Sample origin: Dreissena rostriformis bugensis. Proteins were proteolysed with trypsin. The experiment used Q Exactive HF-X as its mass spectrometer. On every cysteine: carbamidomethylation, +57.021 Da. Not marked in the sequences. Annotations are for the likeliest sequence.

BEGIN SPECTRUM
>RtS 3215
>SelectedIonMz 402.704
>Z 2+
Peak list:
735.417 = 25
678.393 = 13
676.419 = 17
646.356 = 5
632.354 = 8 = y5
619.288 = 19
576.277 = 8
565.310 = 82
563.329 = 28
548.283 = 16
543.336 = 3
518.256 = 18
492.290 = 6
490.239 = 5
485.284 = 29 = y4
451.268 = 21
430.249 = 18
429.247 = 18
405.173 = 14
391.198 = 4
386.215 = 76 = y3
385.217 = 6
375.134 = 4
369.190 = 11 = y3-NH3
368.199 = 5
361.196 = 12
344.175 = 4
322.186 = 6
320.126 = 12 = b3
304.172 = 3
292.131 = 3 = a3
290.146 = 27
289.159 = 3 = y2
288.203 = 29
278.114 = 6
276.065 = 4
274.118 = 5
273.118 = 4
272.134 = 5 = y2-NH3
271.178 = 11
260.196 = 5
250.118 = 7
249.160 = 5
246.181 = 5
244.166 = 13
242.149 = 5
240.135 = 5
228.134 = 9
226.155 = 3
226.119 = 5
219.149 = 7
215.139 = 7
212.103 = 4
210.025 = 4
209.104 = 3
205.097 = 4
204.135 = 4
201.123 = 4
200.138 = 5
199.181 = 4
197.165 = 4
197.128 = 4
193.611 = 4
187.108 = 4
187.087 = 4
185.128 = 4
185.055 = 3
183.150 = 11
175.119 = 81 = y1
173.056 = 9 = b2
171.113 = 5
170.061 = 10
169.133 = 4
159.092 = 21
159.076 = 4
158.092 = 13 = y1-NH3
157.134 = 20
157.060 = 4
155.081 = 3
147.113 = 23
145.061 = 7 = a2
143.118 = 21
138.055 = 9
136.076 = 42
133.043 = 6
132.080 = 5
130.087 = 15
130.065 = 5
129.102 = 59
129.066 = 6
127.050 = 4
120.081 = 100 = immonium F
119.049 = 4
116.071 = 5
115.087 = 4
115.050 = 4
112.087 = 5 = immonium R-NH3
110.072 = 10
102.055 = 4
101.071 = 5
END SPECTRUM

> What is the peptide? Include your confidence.
DGFVPNR (95%)